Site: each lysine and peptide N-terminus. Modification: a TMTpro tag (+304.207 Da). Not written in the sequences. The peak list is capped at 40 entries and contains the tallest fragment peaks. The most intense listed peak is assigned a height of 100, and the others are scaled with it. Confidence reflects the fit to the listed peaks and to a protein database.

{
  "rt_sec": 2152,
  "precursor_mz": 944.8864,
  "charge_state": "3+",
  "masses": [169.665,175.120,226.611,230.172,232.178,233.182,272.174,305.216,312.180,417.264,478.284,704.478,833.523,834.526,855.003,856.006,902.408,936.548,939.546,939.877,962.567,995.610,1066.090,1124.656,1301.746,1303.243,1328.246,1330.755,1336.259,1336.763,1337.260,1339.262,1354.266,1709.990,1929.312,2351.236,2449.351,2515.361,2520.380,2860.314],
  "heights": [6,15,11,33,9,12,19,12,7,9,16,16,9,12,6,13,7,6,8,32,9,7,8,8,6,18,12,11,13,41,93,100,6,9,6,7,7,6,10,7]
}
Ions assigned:
175.120,y1
272.174,y2
704.478,y3
833.523,y4
417.264,y4(2+)
962.567,y5
855.003,y9(2+)
995.610,b3
1124.656,b4
305.216,tag ion
Candidate sequences:
#1 KEEEGQKEEEKPR, probability 99%
PTMs: only the fixed ones
Formula: C98[13C]28H210N24[15N]8O39
Calculated mass: 2831.6135 Da
Explained intensity: 17%
Bonds covered: 7 of 12
Taxon: Mus musculus
Observed mass: 2831.637 Da

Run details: Organism(s): Mus musculus. Sample details: run type: fraction series; material: cerebellum; fraction: 64. Protease for the digest: trypsin. Instrument: Orbitrap Exploris 480; fragmentation: HCD.